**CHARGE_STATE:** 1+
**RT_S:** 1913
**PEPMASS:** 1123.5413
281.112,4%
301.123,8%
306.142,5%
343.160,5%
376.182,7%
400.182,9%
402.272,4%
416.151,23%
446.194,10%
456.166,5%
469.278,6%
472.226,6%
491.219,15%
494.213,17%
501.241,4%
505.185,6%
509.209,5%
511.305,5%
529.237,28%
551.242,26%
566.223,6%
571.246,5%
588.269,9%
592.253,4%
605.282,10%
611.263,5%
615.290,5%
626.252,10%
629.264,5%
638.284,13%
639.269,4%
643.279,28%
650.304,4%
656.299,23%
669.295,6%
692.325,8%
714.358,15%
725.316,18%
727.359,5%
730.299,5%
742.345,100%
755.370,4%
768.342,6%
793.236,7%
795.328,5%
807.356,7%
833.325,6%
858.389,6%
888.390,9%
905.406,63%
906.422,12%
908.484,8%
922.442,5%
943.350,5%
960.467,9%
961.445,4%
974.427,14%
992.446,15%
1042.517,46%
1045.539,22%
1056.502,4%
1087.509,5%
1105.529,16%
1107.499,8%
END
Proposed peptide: YHDINVYSL
P(correct): 0.99
Calculated mass: 1122.5346 Da | Mass error: -0.5 ppm | Backbone bonds with an ion: 8 of 8 | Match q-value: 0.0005 | Protein: CCR4-NOT transcription complex subunit 1 (CNOT1, A5YKK6) | Location: 1359-1367 | Organism: Homo sapiens | Observed mass: 1122.534 Da | Order not fixed by the main ion series: none
Explained peaks: b6 = 742.345; b7 = 905.406; b5 = 643.279; b4 = 529.237; b3 = 416.151; b6-NH3 = 725.316; precursor-H2O = 1105.529; a6 = 714.358; b8 = 992.446; b8-H2O = 974.427; b7 isotope = 906.422; b5-NH3 = 626.252; b7-NH3 = 888.390; y8 = 960.467; b2 = 301.123; a5 = 615.290; int. DIN = 343.160; a4 = 501.241

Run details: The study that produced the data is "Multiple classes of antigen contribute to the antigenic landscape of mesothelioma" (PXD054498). The analysed material came from Homo sapiens. The study maps the HLA class I immunopeptidome of mesothelioma to find candidate vaccine antigens such as cancer-testis antigens, endogenous retrovirus peptides and modified peptides. This deposit holds four pleural effusion cell samples, one per patient with epithelioid mesothelioma, each analysed once; there is no control group. Experimental condition: material: pleural effusion cells; clinical group: epithelioid malignant pleural mesothelioma; extract: HLA class I peptides (W6/32 immunoprecipitation). Prep note: protease digestion skipped. Run on Bruker Daltonics timsTOF series.